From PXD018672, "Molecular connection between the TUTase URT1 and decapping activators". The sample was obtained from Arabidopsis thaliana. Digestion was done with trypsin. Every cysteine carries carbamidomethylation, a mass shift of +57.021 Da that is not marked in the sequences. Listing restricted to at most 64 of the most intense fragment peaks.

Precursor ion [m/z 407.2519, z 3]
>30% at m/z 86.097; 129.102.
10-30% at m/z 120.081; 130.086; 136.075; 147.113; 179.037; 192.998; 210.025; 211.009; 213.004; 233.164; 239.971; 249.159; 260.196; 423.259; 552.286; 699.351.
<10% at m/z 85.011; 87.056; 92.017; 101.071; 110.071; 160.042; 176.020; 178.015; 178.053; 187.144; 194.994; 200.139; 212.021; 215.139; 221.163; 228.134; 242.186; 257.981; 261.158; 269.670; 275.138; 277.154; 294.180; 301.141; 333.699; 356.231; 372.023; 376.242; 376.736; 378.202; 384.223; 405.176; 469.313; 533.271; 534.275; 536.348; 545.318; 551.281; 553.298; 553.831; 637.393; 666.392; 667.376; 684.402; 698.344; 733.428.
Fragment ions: 86.097 imm. L/I, 129.102 y1-H2O, 147.113 y1, 423.259 y3, 136.075 imm. Y, 260.196 y2, 130.086 y1-NH3, 536.348 y4, 637.393 y5, 87.056 imm. N, 242.186 b2, 356.231 b3, 684.402 b6, 553.831 y9^2, 378.202 TLY internal, 667.376 b6-NH3, 733.428 y6-H2O, 333.699 b6-H2O^2, 469.313 b4, 545.318 y9-NH3^2, 666.392 b6-H2O
Rank 1: LKNLNTLYLK (confidence 99%)
Mass error: +0.2 ppm; Cleavages seen: 9 of 9; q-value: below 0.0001; Neutral mass: 1218.734 Da